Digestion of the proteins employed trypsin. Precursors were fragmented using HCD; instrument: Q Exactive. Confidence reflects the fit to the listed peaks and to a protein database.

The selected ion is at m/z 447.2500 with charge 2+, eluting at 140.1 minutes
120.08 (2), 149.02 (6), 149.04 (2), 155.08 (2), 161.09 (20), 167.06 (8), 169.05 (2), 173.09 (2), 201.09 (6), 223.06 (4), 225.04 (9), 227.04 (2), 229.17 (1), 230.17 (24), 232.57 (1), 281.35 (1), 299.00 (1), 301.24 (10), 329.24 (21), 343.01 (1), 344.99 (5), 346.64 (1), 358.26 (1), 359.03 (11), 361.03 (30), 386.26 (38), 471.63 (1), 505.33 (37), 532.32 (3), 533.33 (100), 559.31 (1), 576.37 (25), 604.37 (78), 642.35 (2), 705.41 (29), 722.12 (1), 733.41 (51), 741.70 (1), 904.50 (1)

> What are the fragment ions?
120.08 (immonium F) | 161.09 (y2) | 173.09 (AE-CO internal) | 201.09 (AE internal) | 230.17 (intact tag) | 301.24 (a1) | 329.24 (b1) | 358.26 (a2) | 386.26 (b2) | 505.33 (a3) | 533.33 (b3) | 576.37 (a4) | 604.37 (b4) | 705.41 (a5) | 733.41 (b5)

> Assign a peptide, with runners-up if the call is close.
- [TMT6plex]-VGFAEAA | very likely, 90%